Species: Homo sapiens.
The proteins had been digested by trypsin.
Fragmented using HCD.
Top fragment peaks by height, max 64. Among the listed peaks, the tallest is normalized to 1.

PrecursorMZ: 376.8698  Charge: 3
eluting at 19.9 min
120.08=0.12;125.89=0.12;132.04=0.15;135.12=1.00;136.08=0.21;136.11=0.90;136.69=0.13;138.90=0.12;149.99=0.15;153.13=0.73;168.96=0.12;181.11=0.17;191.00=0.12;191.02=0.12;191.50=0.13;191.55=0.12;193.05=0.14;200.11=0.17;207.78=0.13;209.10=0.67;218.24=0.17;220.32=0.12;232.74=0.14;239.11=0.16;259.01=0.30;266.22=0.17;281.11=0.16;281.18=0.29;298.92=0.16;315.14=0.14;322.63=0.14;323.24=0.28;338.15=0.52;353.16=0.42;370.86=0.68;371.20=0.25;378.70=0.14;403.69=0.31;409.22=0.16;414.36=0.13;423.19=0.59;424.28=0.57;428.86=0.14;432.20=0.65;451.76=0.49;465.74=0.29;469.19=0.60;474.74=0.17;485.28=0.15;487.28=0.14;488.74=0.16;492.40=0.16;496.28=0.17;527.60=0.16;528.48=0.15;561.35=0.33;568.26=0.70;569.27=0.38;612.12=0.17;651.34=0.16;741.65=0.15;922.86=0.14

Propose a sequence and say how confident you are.
HAEMVHTGLK(+6), 99%

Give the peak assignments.
y1-H2O 135.12, y1-NH3 136.11, y1 153.13, a2 181.11, b2 209.10, internal-HT 239.11, y2 266.22, y5++ 281.18, y3 323.24, b3 338.15, b6++ 353.16, p-H2O+++ 370.86, p-NH3+++ 371.20, b7++ 403.69, internal-HTGL 409.22, b8-H2O++ 423.19, y4 424.28, b8++ 432.20, y8-H2O++ 451.76, b4 469.19, y9-H2O++ 487.28, b9++ 488.74, y9++ 496.28, y5 561.35, b5 568.26, b5 iso1 569.27

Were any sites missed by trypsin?
No site was missed.

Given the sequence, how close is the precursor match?
Theoretical m/z 376.8690; mass error +2.0 ppm.